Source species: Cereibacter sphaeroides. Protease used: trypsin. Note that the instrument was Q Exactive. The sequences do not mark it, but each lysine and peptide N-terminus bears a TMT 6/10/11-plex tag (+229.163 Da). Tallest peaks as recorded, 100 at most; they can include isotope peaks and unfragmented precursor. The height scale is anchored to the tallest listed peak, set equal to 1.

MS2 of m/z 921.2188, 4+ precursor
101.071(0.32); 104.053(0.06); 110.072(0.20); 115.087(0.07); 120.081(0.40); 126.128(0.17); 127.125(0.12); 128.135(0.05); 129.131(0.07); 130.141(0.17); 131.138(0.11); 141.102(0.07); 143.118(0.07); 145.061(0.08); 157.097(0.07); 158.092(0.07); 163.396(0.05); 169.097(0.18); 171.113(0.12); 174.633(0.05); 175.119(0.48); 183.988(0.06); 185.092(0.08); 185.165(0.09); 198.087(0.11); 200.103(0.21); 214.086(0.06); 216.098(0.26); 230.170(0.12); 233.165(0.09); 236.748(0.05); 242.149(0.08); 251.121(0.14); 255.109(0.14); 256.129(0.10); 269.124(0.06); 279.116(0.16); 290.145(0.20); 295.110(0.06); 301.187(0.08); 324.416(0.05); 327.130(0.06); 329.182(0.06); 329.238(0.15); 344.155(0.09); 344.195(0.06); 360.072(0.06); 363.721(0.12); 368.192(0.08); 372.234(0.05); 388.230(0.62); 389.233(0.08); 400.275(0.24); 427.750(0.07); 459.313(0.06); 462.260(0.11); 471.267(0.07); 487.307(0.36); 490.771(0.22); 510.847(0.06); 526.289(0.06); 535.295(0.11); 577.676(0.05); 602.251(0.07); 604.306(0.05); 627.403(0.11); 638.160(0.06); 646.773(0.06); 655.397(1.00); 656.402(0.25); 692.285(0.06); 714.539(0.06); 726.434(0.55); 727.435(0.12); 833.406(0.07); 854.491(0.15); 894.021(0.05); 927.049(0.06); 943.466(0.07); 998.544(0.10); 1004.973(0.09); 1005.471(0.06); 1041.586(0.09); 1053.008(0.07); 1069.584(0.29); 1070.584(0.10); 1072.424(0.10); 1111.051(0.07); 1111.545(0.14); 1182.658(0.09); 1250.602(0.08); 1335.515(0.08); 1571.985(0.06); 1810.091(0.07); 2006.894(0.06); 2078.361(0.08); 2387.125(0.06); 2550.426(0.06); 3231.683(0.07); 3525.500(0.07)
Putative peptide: VASPAAQSGAIFMVIEN[-17.0265]HGASDDRLVSAATDAAAR, long shot, 30%
Neutral mass: 3680.846 Da
Peak assignments: Imm-Q (101.07); Imm-M (104.05); Imm-H (110.07); Imm-F (120.08); reporter ion (126.13); reporter ion (127.13); reporter ion (128.14); reporter ion (129.13); reporter ion (130.14); reporter ion (131.14); int(PA-CO) (141.10); int(SG) (145.06); int(SP-CO) (157.10); y1-NH3 (158.09); int(PA) (169.10); y1 (175.12); int(SP) (185.09); int(QS-H2O) (198.09); int(AQ) (200.10); int(QS) (216.10); cleaved tag (230.17); int(GAI) (242.15); int(FM-CO) (251.12); int(ASP) (256.13); int(FM) (279.12); int(SGAI) (329.18); b1 (329.24); int(AQSG) (344.16); int(PAAQ) (368.19); y4 (388.23); y4 isotope (389.23); b2 (400.28); a3 (459.31); b3 (487.31); y6 (604.31); a5 (627.40); b5 (655.40); b5 isotope (656.40); b6 (726.43); b6 isotope (727.44); y9 (833.41); b7 (854.49); y28+++ (943.47); b9 (998.54); a10 (1041.59); y21-H2O++ (1053.01); b10 (1069.58); b10 isotope (1070.58); y22++ (1111.55); b11 (1182.66); y24++ (1250.60)